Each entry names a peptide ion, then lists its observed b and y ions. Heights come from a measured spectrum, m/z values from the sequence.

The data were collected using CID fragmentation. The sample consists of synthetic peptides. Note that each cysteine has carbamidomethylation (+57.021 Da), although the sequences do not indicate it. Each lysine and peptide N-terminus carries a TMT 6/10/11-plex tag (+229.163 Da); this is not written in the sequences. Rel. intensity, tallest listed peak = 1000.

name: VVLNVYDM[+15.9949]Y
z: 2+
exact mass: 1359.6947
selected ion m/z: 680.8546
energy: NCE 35
|| Peak m/z || Abundance || assignment ||
|| 754.502 || 1000 || b5 ||
|| 917.566 || 552 || b6 ||
|| 1032.593 || 375 || b7 ||
|| 607.207 || 365 || y4 ||
|| 444.144 || 208 || y3 ||
|| 329.239 || 198 || b1 ||
|| 655.434 || 167 || b4 ||
|| 541.391 || 156 || b3 ||
|| 428.307 || 104 || b2 ||
|| 706.275 || 73 || y5 ||
|| 820.318 || 73 || y6 ||
|| 933.402 || 62 || y7 ||
|| 1179.628 || 62 || b8 ||

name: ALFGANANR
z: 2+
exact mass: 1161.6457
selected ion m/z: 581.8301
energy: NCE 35
|| Peak m/z || Abundance || assignment ||
|| 749.369 || 1000 || y7 ||
|| 862.453 || 890 || y8 ||
|| 414.291 || 710 || b2 ||
|| 301.207 || 700 || b1 ||
|| 561.360 || 660 || b3 ||
|| 988.541 || 620 || b8 ||
|| 602.300 || 530 || y6 ||
|| 689.418 || 510 || b5 ||
|| 803.461 || 450 || b6 ||
|| 618.381 || 400 || b4 ||
|| 874.498 || 400 || b7 ||
|| 273.143 || 250 || y5^2 ||
|| 175.119 || 130 || y1 ||
|| 545.279 || 100 || y5 ||
|| 474.242 || 70 || y4 ||
|| 360.199 || 60 || y3 ||
|| 289.162 || 30 || y2 ||
|| 431.730 || 20 || y8^2 ||

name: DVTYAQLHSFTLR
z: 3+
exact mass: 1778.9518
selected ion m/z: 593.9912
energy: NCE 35
|| Peak m/z || Abundance || assignment ||
|| 623.351 || 1000 || y5 ||
|| 760.410 || 820 || y6 ||
|| 708.377 || 490 || b4 ||
|| 907.472 || 490 || b6 ||
|| 579.311 || 410 || b8^2 ||
|| 545.313 || 400 || b3 ||
|| 1020.556 || 330 || b7 ||
|| 536.319 || 300 || y4 ||
|| 779.414 || 270 || b5 ||
|| 380.709 || 260 || y6^2 ||
|| 501.280 || 220 || y8^2 ||
|| 873.494 || 220 || y7 ||
|| 345.197 || 120 || b1 ||
|| 437.251 || 100 || y7^2 ||
|| 746.885 || 90 || b11^2 ||
|| 803.427 || 80 || b12^2 ||
|| 389.251 || 70 || y3 ||
|| 444.266 || 40 || b2 ||
|| 1001.553 || 40 || y8 ||
|| 696.361 || 30 || b10^2 ||
|| 718.388 || 30 || y12^2 ||
|| 175.119 || 20 || y1 ||
|| 668.854 || 20 || y11^2 ||
|| 1072.590 || 20 || y9 ||
|| 288.203 || 10 || y2 ||
|| 618.330 || 10 || y10^2 ||

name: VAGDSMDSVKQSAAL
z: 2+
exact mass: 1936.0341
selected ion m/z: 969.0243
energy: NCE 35
|| Peak m/z || Abundance || assignment ||
|| 867.958 || 1000 || b13^2 ||
|| 905.424 || 610 || b7 ||
|| 1032.625 || 480 || y8 ||
|| 572.324 || 450 || b4 ||
|| 903.477 || 440 || b14^2 ||
|| 1365.724 || 330 || y11 ||
|| 788.924 || 320 || b11^2 ||
|| 832.440 || 250 || b12^2 ||
|| 846.525 || 150 || y6 ||
|| 724.895 || 140 || b10^2 ||
|| 1608.810 || 130 || y14 ||
|| 329.239 || 70 || b1 ||
|| 1147.652 || 70 || y9 ||
|| 400.276 || 60 || b2 ||
|| 659.356 || 60 || b5 ||
|| 1091.524 || 60 || b9 ||
|| 1537.773 || 60 || y13 ||
|| 790.397 || 50 || b6 ||
|| 992.456 || 50 || b8 ||
|| 945.593 || 40 || y7 ||
|| 1278.693 || 40 || y10 ||
|| 457.297 || 30 || b3 ||
|| 1448.782 || 30 || b10 ||
|| 1480.751 || 20 || y12 ||

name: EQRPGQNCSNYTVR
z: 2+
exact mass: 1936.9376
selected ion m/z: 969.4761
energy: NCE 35
|| Peak m/z || Abundance || assignment ||
|| 790.373 || 1000 || y13^2 ||
|| 1295.580 || 380 || y11 ||
|| 782.362 || 240 || b11^2 ||
|| 832.886 || 160 || b12^2 ||
|| 882.420 || 130 || b13^2 ||
|| 643.372 || 120 || b3 ||
|| 1763.833 || 110 || b13 ||
|| 700.831 || 80 || b10^2 ||
|| 359.213 || 60 || b1 ||
|| 487.271 || 50 || b2 ||
|| 739.373 || 50 || y6 ||
|| 925.505 || 50 || b6 ||
|| 726.344 || 40 || y12^2 ||
|| 899.404 || 40 || y7 ||
|| 1013.447 || 40 || y8 ||
|| 1400.654 || 40 || b10 ||
|| 538.298 || 30 || y4 ||
|| 652.341 || 30 || y5 ||
|| 1563.717 || 30 || b11 ||
|| 648.294 || 20 || y11^2 ||
|| 1039.548 || 20 || b7 ||
|| 1198.527 || 20 || y10 ||
|| 375.235 || 10 || y3 ||
|| 600.293 || 10 || b8^2 ||
|| 740.425 || 10 || b4 ||
|| 797.447 || 10 || b5 ||
|| 1141.505 || 10 || y9 ||
|| 1199.579 || 10 || b8 ||
|| 1664.765 || 10 || b12 ||